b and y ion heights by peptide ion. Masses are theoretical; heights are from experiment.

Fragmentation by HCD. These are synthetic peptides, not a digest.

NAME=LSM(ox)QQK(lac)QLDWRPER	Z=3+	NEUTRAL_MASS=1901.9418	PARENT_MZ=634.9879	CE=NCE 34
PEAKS
175.12 : 27 "y1"
201.12 : 11 "b2"
279.16 : 2 "y4^2+"
348.16 : 2 "b3"
372.20 : 100 "y5^2+"
401.21 : 16 "y3"
429.71 : 11 "y6^2+"
486.26 : 9 "y7^2+"
550.29 : 21 "y8^2+"
604.28 : 3 "b5"
650.34 : 38 "y9^2+"
714.37 : 33 "y10^2+"
743.39 : 35 "y5"
778.40 : 46 "y11^2+"
804.39 : 2 "b6"
851.92 : 12 "y12^2+"
895.44 : 13 "y13^2+"

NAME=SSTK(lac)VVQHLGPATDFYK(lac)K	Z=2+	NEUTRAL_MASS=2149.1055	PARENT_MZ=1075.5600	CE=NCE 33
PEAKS
147.11 : 26 "y1"
347.23 : 100 "y2"
476.24 : 48 "b4"
510.29 : 26 "y3"
575.30 : 26 "b5"
657.36 : 22 "y4"
939.49 : 40 "b8"
1041.53 : 27 "y8"
1052.57 : 18 "b9"
1098.55 : 80 "y9"
1109.59 : 25 "b10"
1211.63 : 56 "y10"
1348.69 : 39 "y11"
1575.82 : 25 "y13"
1674.89 : 18 "y14"

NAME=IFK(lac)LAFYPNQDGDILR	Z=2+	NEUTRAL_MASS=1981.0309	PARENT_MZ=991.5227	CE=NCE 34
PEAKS
175.12 : 38 "y1"
261.16 : 21 "b2"
401.29 : 27 "y3"
461.28 : 71 "b3"
573.34 : 24 "y5"
1027.52 : 100 "y9"
1190.58 : 23 "y10"
1337.65 : 34 "y11"
1408.69 : 27 "y12"
1409.71 : 62 "b11"

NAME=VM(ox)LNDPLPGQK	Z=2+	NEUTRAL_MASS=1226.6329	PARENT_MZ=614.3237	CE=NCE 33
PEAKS
147.11 : 71 "y1"
247.11 : 44 "b2"
275.17 : 7 "y2"
332.19 : 7 "y3"
360.20 : 10 "b3"
429.25 : 100 "y4"
474.24 : 4 "b4"
639.38 : 50 "y6"
754.41 : 10 "y7"
799.40 : 9 "b7"
868.45 : 22 "y8"
981.54 : 36 "y9"

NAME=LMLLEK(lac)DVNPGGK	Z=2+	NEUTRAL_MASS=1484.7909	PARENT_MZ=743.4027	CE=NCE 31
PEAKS
147.11 : 8 "y1"
204.13 : 6 "y2"
245.13 : 75 "b2"
261.16 : 9 "y3"
358.21 : 100 "y4"
358.22 : 100 "b3"
443.74 : 1 "y8^2+"
471.30 : 3 "b4"
472.25 : 22 "y5"
508.26 : 2 "y9^2+"
564.80 : 2 "y10^2+"
564.80 : 2 "b9^2+"
571.32 : 13 "y6"
621.34 : 2 "y11^2+"
670.35 : 1 "b12^2+"
686.35 : 20 "y7"
686.86 : 1 "y12^2+"
800.46 : 1 "b6"
886.46 : 23 "y8"
1014.55 : 1 "b8"
1015.51 : 36 "y9"
1128.59 : 24 "y10"
1128.60 : 24 "b9"
1225.65 : 1 "b10"
1241.67 : 11 "y11"
1372.71 : 1 "y12"

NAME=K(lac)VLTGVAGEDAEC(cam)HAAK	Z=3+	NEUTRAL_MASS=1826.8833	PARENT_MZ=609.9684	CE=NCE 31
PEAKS
145.10 : 2 "y3^2+"
147.11 : 53 "y1"
218.15 : 36 "y2"
289.19 : 20 "y3"
300.19 : 100 "b2"
371.23 : 34 "b7^2+"
413.28 : 27 "b3"
426.25 : 13 "y4"
514.32 : 2 "b4"
557.29 : 3 "b11^2+"
571.34 : 30 "b5"
586.28 : 1 "y5"
657.79 : 11 "y13^2+"
670.41 : 27 "b6"
715.32 : 8 "y6"
741.45 : 8 "b7"
764.86 : 5 "y15^2+"
786.36 : 5 "y7"
798.47 : 6 "b8"
841.40 : 2 "b16^2+"
1042.54 : 3 "b10"
1087.45 : 16 "y10"
1314.57 : 4 "y13"

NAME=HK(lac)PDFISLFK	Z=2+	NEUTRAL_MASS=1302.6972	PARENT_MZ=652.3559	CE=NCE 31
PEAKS
147.11 : 37 "y1"
294.18 : 21 "y2"
338.18 : 100 "b2"
349.17 : 4 "b5^2+"
405.71 : 1 "b6^2+"
407.27 : 4 "y3"
435.24 : 1 "b3"
449.23 : 5 "b7^2+"
483.77 : 2 "y8^2+"
494.30 : 16 "y4"
550.26 : 3 "b4"
583.83 : 3 "y9^2+"
607.38 : 4 "y5"
697.33 : 7 "b5"
754.45 : 8 "y6"
810.41 : 5 "b6"
869.48 : 7 "y7"
897.45 : 6 "b7"
966.53 : 67 "y8"
1010.53 : 2 "b8"
1157.60 : 4 "b9"
1166.65 : 9 "y9"

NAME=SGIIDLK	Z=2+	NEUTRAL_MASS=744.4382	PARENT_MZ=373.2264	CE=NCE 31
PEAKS
145.06 : 30 "b2"
147.11 : 64 "y1"
258.14 : 23 "b3"
260.20 : 100 "y2"
301.20 : 11 "y5^2+"
371.23 : 1 "b4"
375.22 : 31 "y3"
486.26 : 2 "b5"
488.31 : 91 "y4"
601.39 : 33 "y5"
658.41 : 36 "y6"

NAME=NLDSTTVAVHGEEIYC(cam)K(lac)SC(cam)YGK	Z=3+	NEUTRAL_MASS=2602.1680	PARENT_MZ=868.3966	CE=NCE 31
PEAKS
147.11 : 11 "y1"
204.13 : 30 "y2"
228.13 : 100 "b2"
343.16 : 23 "b3"
367.20 : 22 "y3"
430.19 : 7 "b4"
783.33 : 1 "y12^2+"
802.39 : 2 "b8"
814.38 : 1 "y6"
815.39 : 8 "b15^2+"
1087.50 : 3 "y18^2+"
1095.54 : 1 "b11"
1119.00 : 1 "b19^2+"
1188.53 : 33 "y20^2+"
1224.59 : 2 "b12"
1229.04 : 2 "b21^2+"
1353.63 : 4 "b13"
1466.71 : 2 "b14"

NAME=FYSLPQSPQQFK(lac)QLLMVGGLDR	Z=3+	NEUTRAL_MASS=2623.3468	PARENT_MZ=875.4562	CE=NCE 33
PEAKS
175.12 : 34 "y1"
290.15 : 8 "y2"
311.14 : 37 "b2"
398.17 : 39 "b3"
460.25 : 17 "y4"
511.26 : 6 "b4"
517.27 : 84 "y5"
616.34 : 56 "y6"
747.38 : 100 "y7"
823.40 : 5 "b7"
860.47 : 85 "y8"
901.49 : 10 "y15^2+"
945.00 : 6 "y16^2+"
973.55 : 47 "y9"
1057.56 : 5 "y18^2+"
1101.61 : 58 "y10"
1301.72 : 25 "y11"
1323.64 : 7 "b11"
1448.79 : 20 "y12"